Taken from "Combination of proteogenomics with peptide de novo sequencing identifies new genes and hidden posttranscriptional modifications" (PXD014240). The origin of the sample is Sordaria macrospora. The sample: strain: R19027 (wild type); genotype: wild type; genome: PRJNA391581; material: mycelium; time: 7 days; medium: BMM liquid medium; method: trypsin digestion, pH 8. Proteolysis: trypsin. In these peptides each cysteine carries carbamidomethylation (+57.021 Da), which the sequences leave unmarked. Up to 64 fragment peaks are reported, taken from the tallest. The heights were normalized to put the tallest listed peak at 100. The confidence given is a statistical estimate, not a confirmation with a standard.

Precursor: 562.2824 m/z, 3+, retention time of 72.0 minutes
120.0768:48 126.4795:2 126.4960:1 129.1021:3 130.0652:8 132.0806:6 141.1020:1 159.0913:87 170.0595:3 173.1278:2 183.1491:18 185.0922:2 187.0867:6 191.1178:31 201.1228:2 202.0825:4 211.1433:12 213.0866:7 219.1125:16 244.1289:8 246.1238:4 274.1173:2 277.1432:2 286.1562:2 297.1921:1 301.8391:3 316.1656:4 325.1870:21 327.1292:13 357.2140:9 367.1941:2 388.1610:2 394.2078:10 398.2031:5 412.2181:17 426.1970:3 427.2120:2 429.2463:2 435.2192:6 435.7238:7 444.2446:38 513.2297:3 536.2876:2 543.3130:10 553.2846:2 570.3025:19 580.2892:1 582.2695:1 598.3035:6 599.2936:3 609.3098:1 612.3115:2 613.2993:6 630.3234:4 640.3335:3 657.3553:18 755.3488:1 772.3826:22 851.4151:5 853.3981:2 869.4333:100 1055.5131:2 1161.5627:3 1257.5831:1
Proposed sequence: FAPLNSWPDNVSLD(-h2o)K (prob. 90%)
PTMs: dehydration on D14
Error: -0.2 ppm
Intensity explained: 76%
Bonds covered: 11 of 14
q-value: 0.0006
Identified fragments:
m/z 129.1021: y1-H2O
m/z 159.0913: imm. W
m/z 173.1278: internal SL-CO
m/z 183.1491: internal PL-CO
m/z 185.0922: internal PD-CO
m/z 191.1178: a2
m/z 201.1228: internal SL
m/z 202.0825: internal NS
m/z 211.1433: internal PL
m/z 213.0866: internal PD
m/z 219.1125: b2
m/z 244.1289: y2
m/z 246.1238: internal SW-CO
m/z 274.1173: internal SW
m/z 316.1656: b3
m/z 325.1870: internal PLN
m/z 327.1292: internal PDN
m/z 357.2140: y3
m/z 388.1610: internal NSW
m/z 412.2181: internal PLNS
m/z 426.1970: internal PDNV
m/z 429.2463: b4
m/z 435.2192: y8^2+
m/z 444.2446: y4
m/z 513.2297: internal PDNVS
m/z 543.3130: y5
m/z 612.3115: b6-H2O
m/z 613.2993: b6-NH3
m/z 630.3234: b6
m/z 640.3335: y6-NH3
m/z 657.3553: y6
m/z 755.3488: y7-NH3
m/z 772.3826: y7
m/z 869.4333: y8
m/z 1055.5131: y9